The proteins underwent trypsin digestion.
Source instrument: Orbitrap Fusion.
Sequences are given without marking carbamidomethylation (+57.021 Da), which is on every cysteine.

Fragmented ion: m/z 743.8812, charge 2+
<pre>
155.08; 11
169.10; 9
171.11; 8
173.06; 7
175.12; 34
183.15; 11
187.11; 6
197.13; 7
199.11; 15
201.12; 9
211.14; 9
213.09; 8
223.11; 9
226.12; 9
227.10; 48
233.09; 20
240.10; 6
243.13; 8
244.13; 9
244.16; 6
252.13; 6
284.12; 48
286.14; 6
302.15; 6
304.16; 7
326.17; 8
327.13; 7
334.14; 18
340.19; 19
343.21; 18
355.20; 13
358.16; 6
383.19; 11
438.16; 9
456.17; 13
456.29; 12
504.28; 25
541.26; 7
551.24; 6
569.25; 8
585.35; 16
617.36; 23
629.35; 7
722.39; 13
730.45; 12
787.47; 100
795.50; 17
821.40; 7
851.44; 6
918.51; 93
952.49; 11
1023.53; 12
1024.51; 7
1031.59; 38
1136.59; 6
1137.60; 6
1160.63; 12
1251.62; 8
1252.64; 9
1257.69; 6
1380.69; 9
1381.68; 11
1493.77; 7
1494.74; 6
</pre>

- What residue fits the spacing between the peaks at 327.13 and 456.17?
  Subtraction gives 129.04, which matches the residue mass of glutamate (E) (129.04).

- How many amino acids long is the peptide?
  The peptide is 14 residues long.

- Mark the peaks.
  155.08 GP internal, 171.11 GL internal, 173.06 b2, 175.12 y1, 199.11 PE-28 internal, 201.12 IS internal, 227.10 PE internal, 243.13 EL internal, 284.12 GPE internal, 302.15 LMG internal, 304.16 y2, 327.13 b4, 340.19 PEL internal, 438.16 b5-18, 456.17 b5, 504.28 y4, 541.26 a6, 551.24 b6-18, 569.25 b6, 617.36 y5, 629.35 y11^2+, 730.45 y6, 787.47 y7, 918.51 y8, 1031.59 y9, 1160.63 y10, 1257.69 y11

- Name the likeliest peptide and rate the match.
  DGGPELMGLISLER (prob. 0.99)
Probably co-isolated: YSTPADVLEDLATEHELPAR [z=3] - 343.21 y3, 456.29 y4, 722.39 y6, 851.44 y7, 952.49 y8